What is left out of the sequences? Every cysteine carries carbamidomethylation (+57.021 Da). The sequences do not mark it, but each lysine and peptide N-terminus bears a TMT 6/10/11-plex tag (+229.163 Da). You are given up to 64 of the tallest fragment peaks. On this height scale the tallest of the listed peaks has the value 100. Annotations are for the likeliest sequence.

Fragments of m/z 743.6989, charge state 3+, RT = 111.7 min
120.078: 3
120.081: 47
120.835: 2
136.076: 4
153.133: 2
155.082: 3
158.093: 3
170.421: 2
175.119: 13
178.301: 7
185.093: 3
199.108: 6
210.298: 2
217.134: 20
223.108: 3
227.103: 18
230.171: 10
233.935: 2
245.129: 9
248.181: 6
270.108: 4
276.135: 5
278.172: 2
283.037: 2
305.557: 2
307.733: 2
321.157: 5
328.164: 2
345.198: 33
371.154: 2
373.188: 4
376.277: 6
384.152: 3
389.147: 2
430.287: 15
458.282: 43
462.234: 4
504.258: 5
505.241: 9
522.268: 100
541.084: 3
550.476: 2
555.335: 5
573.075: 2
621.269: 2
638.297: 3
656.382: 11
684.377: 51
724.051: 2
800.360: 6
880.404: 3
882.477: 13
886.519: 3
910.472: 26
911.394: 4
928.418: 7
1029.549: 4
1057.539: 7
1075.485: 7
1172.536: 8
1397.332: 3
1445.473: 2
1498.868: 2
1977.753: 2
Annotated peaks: 120.081 -> imm(F); 136.076 -> imm(Y); 158.093 -> y1-17; 175.119 -> y1; 185.093 -> internal PS; 199.108 -> internal PE-28; 217.134 -> internal FP-28; 227.103 -> internal PE; 230.171 -> intact tag; 245.129 -> internal FP; 276.135 -> internal FQ; 321.157 -> y2-17; 345.198 -> b1; 373.188 -> internal PFQ; 430.287 -> a2; 458.282 -> b2; 504.258 -> y4-18; 505.241 -> y4-17; 522.268 -> y4; 555.335 -> b3; 656.382 -> a4; 684.377 -> b4; 800.360 -> y6; 882.477 -> a6; 910.472 -> b6; 911.394 -> y7-17; 928.418 -> y7; 1029.549 -> a7; 1057.539 -> b7; 1075.485 -> y8; 1172.536 -> y9
Call: DLPEPEFPFQYDPSYR
Conf.: firm
Modifications: only the fixed ones
Chemical formula: C102[13C]4H146N21[15N]O31
Monoisotopic mass: 2228.0629 Da
Mass error: +5.4 ppm
Cleavages seen: 11 of 15
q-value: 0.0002
Organism: Mus musculus
Stretches of unproven order: P5-E6, Y11-D12, P13-Y15

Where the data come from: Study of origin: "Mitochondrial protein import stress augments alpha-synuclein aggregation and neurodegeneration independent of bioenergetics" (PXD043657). The origin of the sample is Mus musculus. Recorded for this sample: material: spinal cord, Triton X-100 insoluble fraction; extract: 0.5% Triton X-100 insoluble fraction. The digestion used trypsin. Instrument | Orbitrap Fusion Lumos.